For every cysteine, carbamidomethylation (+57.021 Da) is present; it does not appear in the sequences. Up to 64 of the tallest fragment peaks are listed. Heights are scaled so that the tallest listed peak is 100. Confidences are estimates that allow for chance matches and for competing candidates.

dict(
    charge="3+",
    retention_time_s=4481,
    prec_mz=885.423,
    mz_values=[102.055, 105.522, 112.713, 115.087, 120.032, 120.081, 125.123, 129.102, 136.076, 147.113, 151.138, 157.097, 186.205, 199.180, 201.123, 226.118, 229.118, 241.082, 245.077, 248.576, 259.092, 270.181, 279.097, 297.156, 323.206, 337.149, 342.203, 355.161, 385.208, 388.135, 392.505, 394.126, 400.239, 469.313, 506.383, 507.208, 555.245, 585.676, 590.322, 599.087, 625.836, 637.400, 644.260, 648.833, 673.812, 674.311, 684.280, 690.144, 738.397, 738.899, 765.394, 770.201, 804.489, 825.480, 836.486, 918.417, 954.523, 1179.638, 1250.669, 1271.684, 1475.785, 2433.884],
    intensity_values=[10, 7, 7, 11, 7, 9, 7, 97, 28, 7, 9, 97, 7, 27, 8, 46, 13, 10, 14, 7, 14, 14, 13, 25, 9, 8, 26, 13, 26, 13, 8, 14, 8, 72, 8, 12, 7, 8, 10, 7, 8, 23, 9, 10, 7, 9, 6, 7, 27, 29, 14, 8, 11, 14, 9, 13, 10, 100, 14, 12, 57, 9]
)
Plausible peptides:
#1 [+43.0058]-LLDYDEEEEPQAPQESTPAPPKK - 99%
Monoisotopic mass: 2653.2395 Da; Explained intensity: 74%; Species: Homo sapiens
Ions assigned: 102.055 imm E; 129.102 a1; 136.076 imm Y; 147.113 y1; 157.097 b1; 201.123 internal-LD-CO; 226.118 internal-PQ; 229.118 internal-LD; 241.082 internal-EE-H2O; 245.077 internal-DE; 259.092 internal-EE; 270.181 b2; 279.097 internal-DY; 297.156 internal-PQA; 323.206 internal-PPK; 337.149 internal-EPQ-H2O; 355.161 internal-EPQ; 385.208 b3; 388.135 internal-EEE; 394.126 internal-DYD; 469.313 y4; 507.208 internal-LDYD; 590.322 y11²⁺; 625.836 y12²⁺; 637.400 y6; 738.397 y14²⁺; 738.899 y14²⁺ iso1; 825.480 y8; 954.523 y9; 1179.638 y11; 1250.669 y12; 1475.785 y14

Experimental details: The biological source of the sample is Homo sapiens. The sample: material: T lymphocyte nuclei; extract: TiO2 phosphopeptide enrichment; silac mix: resting vs IL-2 stimulated 5 min. The method of fragmentation was HCD.